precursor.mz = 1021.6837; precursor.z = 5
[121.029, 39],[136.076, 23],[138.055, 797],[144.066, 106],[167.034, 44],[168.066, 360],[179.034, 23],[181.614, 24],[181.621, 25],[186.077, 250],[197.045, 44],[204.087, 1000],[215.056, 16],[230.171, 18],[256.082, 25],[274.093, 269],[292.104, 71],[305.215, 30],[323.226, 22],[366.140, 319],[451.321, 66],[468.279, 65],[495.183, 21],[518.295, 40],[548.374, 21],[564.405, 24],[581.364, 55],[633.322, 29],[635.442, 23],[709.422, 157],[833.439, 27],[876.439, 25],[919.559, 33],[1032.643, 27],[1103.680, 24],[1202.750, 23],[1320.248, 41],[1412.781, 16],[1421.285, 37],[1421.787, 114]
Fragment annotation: -
Proposed peptide: none found
Precursor neutral mass: 5103.382 Da

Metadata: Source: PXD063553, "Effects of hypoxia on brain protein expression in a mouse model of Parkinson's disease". Organism(s): Mus musculus. Substantia nigra lysed in urea/SDS EPPS buffer, reduced, alkylated, SP3 cleanup, Lys-C/trypsin digestion, TMTpro labelling and pooling; Fe-NTA phosphopeptide enrichment, flow-through for total proteome with basic reversed-phase fractionation; Orbitrap Fusion Lumos/Eclipse LC-MS/MS. Sample details: strain: C57BL/6J; material: substantia nigra; extract: phosphopeptide enrichment (Fe-NTA); method: TMTpro multiplex, Orbitrap LC-MS/MS; mixed conditions: alpha-synuclein monomer or preformed fibril injection, normoxia (21% oxygen) or hypoxia (11% oxygen). Proteins were cut into peptides with trypsin. Spectra were acquired by HCD fragmentation.